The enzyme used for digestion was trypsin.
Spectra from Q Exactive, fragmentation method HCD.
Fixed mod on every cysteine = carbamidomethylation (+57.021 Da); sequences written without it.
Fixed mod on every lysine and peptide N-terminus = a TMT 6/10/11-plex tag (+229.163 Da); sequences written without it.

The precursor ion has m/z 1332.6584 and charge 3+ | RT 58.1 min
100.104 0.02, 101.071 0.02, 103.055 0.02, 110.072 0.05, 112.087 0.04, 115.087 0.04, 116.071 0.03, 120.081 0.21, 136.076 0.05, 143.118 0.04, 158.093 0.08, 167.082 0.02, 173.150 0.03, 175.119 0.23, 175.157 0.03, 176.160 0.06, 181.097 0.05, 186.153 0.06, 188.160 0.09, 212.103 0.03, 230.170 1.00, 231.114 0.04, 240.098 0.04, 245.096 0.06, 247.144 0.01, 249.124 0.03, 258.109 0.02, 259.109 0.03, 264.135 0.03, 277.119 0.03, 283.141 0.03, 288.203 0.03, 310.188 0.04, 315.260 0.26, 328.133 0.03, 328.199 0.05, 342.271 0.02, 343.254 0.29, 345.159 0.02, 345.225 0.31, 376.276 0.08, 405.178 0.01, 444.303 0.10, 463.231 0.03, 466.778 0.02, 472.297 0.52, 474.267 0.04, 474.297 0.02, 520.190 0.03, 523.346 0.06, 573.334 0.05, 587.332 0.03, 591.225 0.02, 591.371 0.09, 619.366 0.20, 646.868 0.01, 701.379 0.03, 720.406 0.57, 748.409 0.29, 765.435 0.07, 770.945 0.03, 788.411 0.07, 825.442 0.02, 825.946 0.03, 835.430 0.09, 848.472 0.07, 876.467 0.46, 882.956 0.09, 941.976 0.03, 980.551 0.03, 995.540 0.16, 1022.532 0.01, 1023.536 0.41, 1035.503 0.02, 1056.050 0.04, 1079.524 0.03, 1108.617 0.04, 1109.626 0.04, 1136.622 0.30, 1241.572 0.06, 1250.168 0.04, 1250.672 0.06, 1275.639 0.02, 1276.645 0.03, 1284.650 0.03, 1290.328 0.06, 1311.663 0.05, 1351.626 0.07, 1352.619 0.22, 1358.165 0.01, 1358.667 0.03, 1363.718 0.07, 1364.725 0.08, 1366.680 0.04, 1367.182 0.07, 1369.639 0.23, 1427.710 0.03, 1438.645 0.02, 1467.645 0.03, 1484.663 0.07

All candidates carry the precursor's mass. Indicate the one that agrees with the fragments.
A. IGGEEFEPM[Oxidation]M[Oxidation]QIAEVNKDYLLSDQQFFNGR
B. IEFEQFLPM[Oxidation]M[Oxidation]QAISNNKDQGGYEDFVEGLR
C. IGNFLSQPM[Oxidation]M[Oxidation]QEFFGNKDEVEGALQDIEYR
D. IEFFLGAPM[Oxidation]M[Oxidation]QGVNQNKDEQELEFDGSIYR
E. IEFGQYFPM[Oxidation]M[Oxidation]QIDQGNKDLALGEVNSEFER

B; IEFEQFLPM[Oxidation]M[Oxidation]QAISNNKDQGGYEDFVEGLR. Count the b and y ions that match: 2 for A, 18 for B, 2 for C, 4 for D and 5 for E.

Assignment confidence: 99%
Annotated peaks:
mz,ion
175.12,y1
288.20,y2
345.23,y3
474.27,y4
573.33,y5
720.41,y6
835.43,y7
1241.57,y11
1369.64,y12
1484.66,y13
1035.50,y16 2+
343.25,b1
472.30,b2
619.37,b3
748.41,b4
876.47,b5
1023.54,b6
1136.62,b7
158.09,y1-NH3
328.20,y3-NH3
1351.63,y12-H2O
1352.62,y12-NH3
1467.65,y13-NH3
315.26,a1
444.30,a2
591.37,a3
848.47,a5
995.54,a6
240.10,int EQ-H2O
245.10,int PM[Oxidation]
247.14,int FV
249.12,int EF-CO
258.11,int EQ
259.11,int EF-H2O
277.12,int EF
405.18,int FEQ
520.19,int PM[Oxidation]M[Oxidation]Q
587.33,int NKD
591.23,int PM[Oxidation]M[Oxidation]QA
701.38,int NNKD
101.07,imm(Q)
112.09,imm(R-NH3)
120.08,imm(F)
136.08,imm(Y)
230.17,whole tag